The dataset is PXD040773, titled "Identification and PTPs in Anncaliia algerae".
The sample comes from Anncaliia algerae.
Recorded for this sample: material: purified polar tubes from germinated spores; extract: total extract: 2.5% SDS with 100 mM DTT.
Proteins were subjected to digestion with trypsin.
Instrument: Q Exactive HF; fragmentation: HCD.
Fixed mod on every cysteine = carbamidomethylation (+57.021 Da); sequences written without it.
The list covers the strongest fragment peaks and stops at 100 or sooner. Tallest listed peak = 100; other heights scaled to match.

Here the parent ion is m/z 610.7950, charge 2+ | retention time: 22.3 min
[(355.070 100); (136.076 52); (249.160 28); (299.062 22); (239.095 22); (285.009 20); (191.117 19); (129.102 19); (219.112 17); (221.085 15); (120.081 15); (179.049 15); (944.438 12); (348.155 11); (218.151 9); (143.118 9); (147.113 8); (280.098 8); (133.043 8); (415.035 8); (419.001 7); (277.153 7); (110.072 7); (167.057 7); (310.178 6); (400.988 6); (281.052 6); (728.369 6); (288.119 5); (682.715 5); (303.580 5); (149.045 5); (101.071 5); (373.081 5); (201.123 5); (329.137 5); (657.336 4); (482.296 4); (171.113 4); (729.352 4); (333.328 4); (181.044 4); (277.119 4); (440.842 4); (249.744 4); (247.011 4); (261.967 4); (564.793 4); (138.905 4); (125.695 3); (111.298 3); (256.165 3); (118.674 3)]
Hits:
1. IYSEAFAEYK [confident]
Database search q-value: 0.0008 | Protein match: HMG box domain-containing protein (H312_01134, A0A059F3B8) | Residues: 68-77 | Order not shown by the fragments: I1-Y2, S3-E4, F6-E8
Fragment assignments:
immonium F	120.081
y1-H2O	129.102
immonium Y	136.076
y1	147.113
a2	249.160
b2	277.153
internal-SEA	288.119
y2	310.178
internal-EAF	348.155
y5	657.336
y6	728.369
y8	944.438